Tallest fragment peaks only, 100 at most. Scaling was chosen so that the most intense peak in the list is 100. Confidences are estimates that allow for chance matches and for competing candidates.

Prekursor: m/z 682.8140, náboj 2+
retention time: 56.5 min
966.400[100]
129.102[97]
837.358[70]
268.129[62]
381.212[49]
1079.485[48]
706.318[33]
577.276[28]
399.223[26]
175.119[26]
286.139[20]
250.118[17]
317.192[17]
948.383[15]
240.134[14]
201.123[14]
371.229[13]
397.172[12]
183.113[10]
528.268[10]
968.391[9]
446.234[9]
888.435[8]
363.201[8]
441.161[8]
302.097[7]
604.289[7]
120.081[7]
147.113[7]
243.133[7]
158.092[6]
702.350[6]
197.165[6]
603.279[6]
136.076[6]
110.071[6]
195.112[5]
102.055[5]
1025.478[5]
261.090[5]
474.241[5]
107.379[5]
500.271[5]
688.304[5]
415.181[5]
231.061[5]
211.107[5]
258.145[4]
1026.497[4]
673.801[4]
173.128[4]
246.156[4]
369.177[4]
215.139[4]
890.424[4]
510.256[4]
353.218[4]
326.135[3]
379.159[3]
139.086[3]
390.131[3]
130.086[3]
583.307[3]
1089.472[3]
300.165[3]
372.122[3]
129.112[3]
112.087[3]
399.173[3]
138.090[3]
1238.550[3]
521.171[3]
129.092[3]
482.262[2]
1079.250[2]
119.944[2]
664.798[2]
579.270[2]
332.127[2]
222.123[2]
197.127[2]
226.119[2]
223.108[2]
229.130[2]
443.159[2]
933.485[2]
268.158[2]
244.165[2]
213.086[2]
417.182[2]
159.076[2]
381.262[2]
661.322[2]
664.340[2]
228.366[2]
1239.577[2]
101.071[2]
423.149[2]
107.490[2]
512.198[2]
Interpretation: (+27.99)-EKLEMEMEAAR (medium); else EK(+27.99)LEMEMEAAR (very low)
Protein: Non-POU domain-containing octamer-binding protein (NONO, Q15233) | Location: 294-304 | Measured neutral mass: 1363.613 Da
Fragment matches (top candidate): 175.12: y1 | 246.16: y2 | 317.19: y3 | 446.23: y4 | 577.28: y5 | 706.32: y6 | 837.36: y7 | 966.40: y8 | 1079.49: y9 | 604.29: y10^2 | 286.14: b2 | 399.22: b3 | 528.27: b4 | 158.09: y1-NH3 | 229.13: y2-NH3 | 300.17: y3-NH3 | 688.30: y6-H2O | 948.38: y8-H2O | 268.13: b2-H2O | 381.21: b3-H2O | 510.26: b4-H2O | 258.15: a2 | 371.23: a3 | 500.27: a4 | 673.80: prec-H2O^2 | 215.14: int. LE-CO | 243.13: int. LE | 261.09: int. EM | 332.13: int. MEA | 372.12: int. EME-H2O | 390.13: int. EME | 521.17: int. EMEM | 102.06: immonium E | 112.09: immonium R-NH3 | 129.11: immonium R

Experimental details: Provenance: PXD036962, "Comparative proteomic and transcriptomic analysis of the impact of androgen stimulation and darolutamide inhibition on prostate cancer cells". Species of origin: Homo sapiens. Recorded for this sample: strain: VCaP; material: prostate cancer cell line. The sample was digested using trypsin. The peptide ions were fragmented by HCD; the mass spectrometer was Q Exactive Plus.